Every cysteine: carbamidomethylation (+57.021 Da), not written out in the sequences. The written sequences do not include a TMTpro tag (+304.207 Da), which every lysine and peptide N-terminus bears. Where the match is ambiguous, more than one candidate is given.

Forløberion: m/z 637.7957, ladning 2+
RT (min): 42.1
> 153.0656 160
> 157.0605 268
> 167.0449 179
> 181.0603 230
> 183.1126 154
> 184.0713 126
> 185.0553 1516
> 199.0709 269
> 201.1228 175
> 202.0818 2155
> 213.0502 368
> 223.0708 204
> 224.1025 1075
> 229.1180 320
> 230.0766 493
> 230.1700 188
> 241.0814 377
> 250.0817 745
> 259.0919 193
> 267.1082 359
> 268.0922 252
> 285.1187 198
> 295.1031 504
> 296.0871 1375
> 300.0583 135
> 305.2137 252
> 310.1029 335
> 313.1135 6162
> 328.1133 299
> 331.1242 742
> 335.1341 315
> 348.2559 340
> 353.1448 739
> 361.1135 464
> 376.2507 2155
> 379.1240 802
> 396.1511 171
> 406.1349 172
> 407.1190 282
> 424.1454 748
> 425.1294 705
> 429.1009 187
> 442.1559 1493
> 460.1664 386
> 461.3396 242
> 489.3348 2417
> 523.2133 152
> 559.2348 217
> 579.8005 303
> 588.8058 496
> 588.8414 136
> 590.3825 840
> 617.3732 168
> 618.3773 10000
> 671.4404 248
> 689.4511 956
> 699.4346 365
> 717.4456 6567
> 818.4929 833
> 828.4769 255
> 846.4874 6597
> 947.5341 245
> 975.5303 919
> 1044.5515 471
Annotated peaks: y2 +S(+79.97)N = 300.0583; y3 +E = 429.1009; b1 +A = 376.2507; b2 +L = 489.3348; b3 +E = 618.3773; b4 +V = 717.4456; b5 +E = 846.4874; b6 +E = 975.5303; y2-H3PO4 = 202.0818; y3-H3PO4 = 331.1242; y4-H3PO4 = 460.1664; y5-H3PO4 = 559.2348; b4-H2O = 699.4346; b5-H2O = 828.4769; b7-H3PO4 = 1044.5515; a1 = 348.2559; a2 = 461.3396; a3 = 590.3825; a4 = 689.4511; a5 = 818.4929; a6 = 947.5341; p-H3PO4^2+ = 588.8058; int. EV-CO = 201.1228; int. EV = 229.1180; int. EE-H2O = 241.0814; int. EE = 259.0919; intact tag = 305.2137
Call: ALEVEES(+79.97)N
Est. probability: 99%
PTMs: phosphorylation on S7
Chemical formula: C44[13C]7H85N10[15N]2O23P
Theoretical neutral mass: 1273.5764 Da
Matched intensity: 63%
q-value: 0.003
From protein: Protein ENL (MLLT1, Q03111)
Location: 353-360
Specificity: one end was not made by the enzyme
Order taken from the database: S7-N8

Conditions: Sample organism: Homo sapiens. Sample details: run type: fraction series; extract: Fe-NTA phosphopeptide enrichment; fraction: 7. The proteins had been digested by trypsin. Instrument: Orbitrap Ascend; fragmentation: HCD.